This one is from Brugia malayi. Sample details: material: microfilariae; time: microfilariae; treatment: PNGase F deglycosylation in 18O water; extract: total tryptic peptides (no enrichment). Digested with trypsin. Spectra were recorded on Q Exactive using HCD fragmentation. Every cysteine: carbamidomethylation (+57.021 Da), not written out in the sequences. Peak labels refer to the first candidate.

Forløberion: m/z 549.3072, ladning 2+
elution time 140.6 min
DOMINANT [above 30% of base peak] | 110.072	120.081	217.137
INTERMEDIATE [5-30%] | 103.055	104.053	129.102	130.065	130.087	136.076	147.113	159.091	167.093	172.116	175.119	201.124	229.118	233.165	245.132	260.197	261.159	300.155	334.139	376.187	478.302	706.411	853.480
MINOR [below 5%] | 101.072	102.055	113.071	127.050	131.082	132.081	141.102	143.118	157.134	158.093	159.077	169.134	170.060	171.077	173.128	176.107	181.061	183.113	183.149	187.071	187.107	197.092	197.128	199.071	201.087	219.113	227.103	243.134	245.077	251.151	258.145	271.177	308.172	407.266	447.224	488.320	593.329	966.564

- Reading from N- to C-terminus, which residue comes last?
  Lysine [K].

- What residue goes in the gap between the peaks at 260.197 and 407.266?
  For a gap of 147.069, the match is phenylalanine (F), with residue mass 147.068.

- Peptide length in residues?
  Residues: 9.

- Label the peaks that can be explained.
  104.053  immonium M
120.081  immonium F
129.102  y(1)-H2O
130.087  y(1)-NH3
147.113  y(1)
159.077  int. DA-CO
187.071  int. DA
201.124  int. LD-CO
217.137  a(2)
219.113  int. AF
229.118  int. LD
233.165  int. LF-CO
245.132  b(2)
260.197  y(2)
261.159  int. LF
300.155  int. LDA
334.139  int. DAF
376.187  int. FLD
407.266  y(3)
447.224  int. FLDA
478.302  y(4)
593.329  y(5)
706.411  y(6)
853.480  y(7)
966.564  y(8)

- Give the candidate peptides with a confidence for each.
  MLFLDAFLK (99%)